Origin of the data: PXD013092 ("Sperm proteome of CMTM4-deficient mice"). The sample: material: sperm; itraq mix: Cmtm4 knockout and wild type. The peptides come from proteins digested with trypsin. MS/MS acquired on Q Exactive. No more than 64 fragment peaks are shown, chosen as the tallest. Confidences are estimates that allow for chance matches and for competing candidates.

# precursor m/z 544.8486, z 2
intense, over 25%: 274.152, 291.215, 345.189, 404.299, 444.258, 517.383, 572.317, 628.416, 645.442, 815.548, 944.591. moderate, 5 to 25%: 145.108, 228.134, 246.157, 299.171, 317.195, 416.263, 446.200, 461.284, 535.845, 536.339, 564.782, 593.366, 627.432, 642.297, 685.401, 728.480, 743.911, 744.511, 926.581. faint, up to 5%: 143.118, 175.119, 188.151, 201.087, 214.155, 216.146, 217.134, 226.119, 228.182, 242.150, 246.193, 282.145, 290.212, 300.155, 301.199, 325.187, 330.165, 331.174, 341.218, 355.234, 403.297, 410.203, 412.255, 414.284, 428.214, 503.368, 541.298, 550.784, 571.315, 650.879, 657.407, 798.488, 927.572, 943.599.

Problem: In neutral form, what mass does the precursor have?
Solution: By the relation M = (m/z − 1.00728) × 2, M is 1087.683 Da.

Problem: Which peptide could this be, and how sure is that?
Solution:
1. [iTRAQ4plex]-EAVQLLK[iTRAQ4plex] [98%]

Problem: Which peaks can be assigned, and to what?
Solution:
* 145.11 = intact tag
* 214.16 = QL-28 internal
* 228.13 = VQ internal
* 242.15 = QL internal
* 246.16 = a1
* 274.15 = b1
* 291.22 = y1
* 299.17 = AVQ internal
* 317.20 = a2
* 341.22 = VQL internal
* 345.19 = b2
* 355.23 = QLL internal
* 404.30 = y2
* 412.26 = AVQL internal
* 416.26 = a3
* 444.26 = b3
* 517.38 = y3
* 535.85 = parent-18^2
* 536.34 = parent-17^2
* 572.32 = b4
* 627.43 = y4-18
* 628.42 = y4-17
* 645.44 = y4
* 657.41 = a5
* 685.40 = b5
* 744.51 = y5
* 798.49 = b6
* 815.55 = y6

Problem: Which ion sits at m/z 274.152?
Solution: mz=274.152; ion=b1; description=the first residue (E), charge 1+